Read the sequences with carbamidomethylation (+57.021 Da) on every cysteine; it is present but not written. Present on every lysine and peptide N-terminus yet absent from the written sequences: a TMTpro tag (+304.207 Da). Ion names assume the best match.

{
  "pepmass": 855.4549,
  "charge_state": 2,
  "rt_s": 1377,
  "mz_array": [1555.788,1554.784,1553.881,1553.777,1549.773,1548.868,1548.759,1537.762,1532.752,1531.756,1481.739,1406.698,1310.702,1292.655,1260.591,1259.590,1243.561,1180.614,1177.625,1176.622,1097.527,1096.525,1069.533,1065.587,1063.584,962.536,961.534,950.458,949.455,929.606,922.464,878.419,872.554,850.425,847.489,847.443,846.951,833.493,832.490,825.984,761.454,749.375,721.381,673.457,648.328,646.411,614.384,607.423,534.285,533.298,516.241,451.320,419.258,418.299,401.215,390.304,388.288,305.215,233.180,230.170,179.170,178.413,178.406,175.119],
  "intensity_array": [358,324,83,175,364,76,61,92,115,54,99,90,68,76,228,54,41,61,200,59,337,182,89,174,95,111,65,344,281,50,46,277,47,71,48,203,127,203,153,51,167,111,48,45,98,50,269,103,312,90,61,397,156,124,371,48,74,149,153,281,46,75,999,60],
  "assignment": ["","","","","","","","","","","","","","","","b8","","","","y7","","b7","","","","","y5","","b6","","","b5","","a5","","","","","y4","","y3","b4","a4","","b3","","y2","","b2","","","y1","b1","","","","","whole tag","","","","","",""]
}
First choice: NDNTEAFYK
Confidence in the match: 0.99
Chemical formula: C64[13C]14H118N14[15N]4O24; Calculated mass: 1708.8917 Da; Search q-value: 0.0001; Observed mass: 1708.895 Da; Residues whose order the peaks leave open: none

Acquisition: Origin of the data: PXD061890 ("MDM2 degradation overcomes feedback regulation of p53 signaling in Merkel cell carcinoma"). Sample source (organism): Homo sapiens. Proteolysis: trypsin. Spectra were acquired by HCD fragmentation; the instrument was Orbitrap Fusion Lumos.